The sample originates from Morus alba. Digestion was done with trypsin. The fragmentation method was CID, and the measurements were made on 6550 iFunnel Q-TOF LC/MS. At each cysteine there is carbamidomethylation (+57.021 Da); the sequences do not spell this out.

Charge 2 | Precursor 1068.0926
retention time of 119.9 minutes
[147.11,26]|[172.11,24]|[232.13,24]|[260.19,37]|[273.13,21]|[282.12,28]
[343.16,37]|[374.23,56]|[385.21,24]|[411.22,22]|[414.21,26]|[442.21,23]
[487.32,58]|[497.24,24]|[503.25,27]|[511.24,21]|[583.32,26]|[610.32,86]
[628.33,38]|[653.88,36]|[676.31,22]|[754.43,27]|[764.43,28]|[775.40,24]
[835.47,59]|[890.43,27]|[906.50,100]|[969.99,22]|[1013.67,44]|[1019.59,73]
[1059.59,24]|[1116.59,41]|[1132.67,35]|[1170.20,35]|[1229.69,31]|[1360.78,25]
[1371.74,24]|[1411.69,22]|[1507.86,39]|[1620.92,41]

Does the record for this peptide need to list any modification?
Nope.

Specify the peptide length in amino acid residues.
Residues: 19.

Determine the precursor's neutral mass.
The expression (m/z − 1.00728) × 2 evaluates to 2134.171 Da.

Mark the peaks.
260.19 y2+ +IK
374.23 y3+ +N
487.32 y4+ +L
764.43 y6+ +NY
835.47 y7+ +A
906.50 y8+ +A
1019.59 y9+ +L
1132.67 y10+ +I
1360.78 y12+ +DL
1507.86 y13+ +F
754.43 y13++
1620.92 y14+ +L
343.16 b3+ +VDQ
628.33 b6+ +ATL
775.40 b7+ +F
890.43 b8+ +D
1116.59 b10+ +LI
1229.69 b11+ +L
1371.74 b13+ +AA
497.24 b5-H2O+
610.32 b6-H2O+
1059.59 precursor-NH3++

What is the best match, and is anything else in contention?
VDQATLFDLILAANYLNIK, near certain, 99%

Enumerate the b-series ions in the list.
b3, b6, b7, b8, b10, b11 and b13.